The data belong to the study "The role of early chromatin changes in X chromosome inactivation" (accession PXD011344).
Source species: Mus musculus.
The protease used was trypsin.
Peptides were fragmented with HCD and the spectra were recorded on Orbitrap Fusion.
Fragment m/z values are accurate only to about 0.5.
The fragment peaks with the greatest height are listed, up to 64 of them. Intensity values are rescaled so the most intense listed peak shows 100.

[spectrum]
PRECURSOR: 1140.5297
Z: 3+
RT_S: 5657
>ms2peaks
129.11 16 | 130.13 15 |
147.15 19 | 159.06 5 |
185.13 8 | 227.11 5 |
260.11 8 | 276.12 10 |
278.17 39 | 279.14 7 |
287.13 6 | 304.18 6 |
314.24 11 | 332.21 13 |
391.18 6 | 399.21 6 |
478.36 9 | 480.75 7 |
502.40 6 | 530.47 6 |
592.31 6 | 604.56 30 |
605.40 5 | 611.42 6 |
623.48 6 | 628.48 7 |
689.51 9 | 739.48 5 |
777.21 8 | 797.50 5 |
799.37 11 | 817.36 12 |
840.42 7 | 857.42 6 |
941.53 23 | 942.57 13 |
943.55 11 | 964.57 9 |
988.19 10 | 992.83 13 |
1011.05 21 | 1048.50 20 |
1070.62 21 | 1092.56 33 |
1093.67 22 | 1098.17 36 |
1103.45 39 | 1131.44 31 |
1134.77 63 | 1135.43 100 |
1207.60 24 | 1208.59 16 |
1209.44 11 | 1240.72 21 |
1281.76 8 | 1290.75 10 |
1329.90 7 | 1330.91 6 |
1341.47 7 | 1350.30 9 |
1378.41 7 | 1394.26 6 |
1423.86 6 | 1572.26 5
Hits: no reliable match
Neutral mass: 3418.567 Da